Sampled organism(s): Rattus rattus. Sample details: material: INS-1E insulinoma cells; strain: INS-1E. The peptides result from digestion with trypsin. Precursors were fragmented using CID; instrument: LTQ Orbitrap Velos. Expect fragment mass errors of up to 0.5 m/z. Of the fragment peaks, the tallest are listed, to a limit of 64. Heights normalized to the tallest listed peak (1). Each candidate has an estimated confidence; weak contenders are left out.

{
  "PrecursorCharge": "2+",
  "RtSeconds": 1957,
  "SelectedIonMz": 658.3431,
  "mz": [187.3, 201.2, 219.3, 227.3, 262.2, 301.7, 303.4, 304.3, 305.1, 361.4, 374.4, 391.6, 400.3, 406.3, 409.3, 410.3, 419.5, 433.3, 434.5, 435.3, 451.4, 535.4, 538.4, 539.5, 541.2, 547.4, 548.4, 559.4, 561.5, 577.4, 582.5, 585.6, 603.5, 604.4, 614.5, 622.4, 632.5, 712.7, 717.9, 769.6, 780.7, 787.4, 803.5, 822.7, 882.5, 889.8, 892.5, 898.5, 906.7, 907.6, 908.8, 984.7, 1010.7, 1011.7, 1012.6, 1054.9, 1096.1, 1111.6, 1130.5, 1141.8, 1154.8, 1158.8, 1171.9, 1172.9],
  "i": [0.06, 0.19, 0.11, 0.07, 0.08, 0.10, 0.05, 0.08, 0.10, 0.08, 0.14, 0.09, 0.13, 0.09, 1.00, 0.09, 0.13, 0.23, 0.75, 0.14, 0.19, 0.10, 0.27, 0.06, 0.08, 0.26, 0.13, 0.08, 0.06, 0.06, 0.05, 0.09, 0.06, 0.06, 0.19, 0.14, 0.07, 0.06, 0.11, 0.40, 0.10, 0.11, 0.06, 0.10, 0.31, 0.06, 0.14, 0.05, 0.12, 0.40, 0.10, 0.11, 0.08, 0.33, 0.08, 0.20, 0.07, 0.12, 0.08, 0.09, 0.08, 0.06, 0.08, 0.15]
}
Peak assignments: 262.2 y2 | 409.3 y3 | 712.7 y6 | 769.6 y7 | 882.5 y8 | 434.5 b1 | 547.4 b2 | 604.4 b3 | 907.6 b6 | 1141.8 b8 | 406.3 a1 | 410.3 y3 M+1 | 435.3 b1 M+1 | 908.8 b6 M+1
Peptide call: [+304.2054]-EIGTSDFSR
Confidence in the match: 0.98
PTMs: an iTRAQ 8-plex tag on the N-terminus
Formula: C49[13C]7H90N15[15N]O20
Precursor mass error: -0.5 ppm
Share of listed intensity explained: 41%
Bond coverage: 6 of 8
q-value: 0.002